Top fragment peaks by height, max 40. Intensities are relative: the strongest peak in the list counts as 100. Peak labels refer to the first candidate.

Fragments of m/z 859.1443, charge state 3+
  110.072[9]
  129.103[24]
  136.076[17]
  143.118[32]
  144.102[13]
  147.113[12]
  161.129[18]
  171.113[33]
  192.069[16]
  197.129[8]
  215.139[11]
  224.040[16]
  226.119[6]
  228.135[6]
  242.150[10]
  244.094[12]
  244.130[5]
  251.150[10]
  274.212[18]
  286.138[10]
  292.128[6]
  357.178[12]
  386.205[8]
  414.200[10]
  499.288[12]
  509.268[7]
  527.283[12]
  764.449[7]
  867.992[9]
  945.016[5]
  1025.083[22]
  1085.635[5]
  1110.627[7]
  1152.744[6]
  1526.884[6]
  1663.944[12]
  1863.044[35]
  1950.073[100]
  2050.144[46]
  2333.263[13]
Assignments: 161.129 y1 +K[Methyl], 274.212 y2 +I, 1152.744 y10, 1526.884 y14, 1663.944 y15 +H, 867.992 y16^2+ +A, 1863.044 y18 +GA, 1950.073 y19 +S, 1025.083 y20^2+ +V, 171.113 b2 +GL, 242.150 b3 +A, 357.178 b4 +D, 414.200 b5 +G, 527.283 b6 +L, 144.102 y1-NH3, 509.268 b6-H2O, 143.118 a2, 386.205 a5, 499.288 a6, 226.119 internal-VSG-H2O, 244.094 internal-ADG, 244.130 internal-VSG, 286.138 internal-DGL, 110.072 imm H
Matches: {"GLADGLVSGAAHSTADTVRPALQIIK[Methyl]": "15%", "GLADGLVSGAAHSTADTVR[Methyl]PALQIIK": "15%"}
Observed mass: 2574.411 Da

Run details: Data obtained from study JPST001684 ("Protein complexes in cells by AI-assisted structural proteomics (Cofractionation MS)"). Material from Bacillus subtilis subsp. subtilis str. 168 was analysed. Recorded for this sample: strain: 168. The proteins had been digested by trypsin. Acquisition was done on Q Exactive.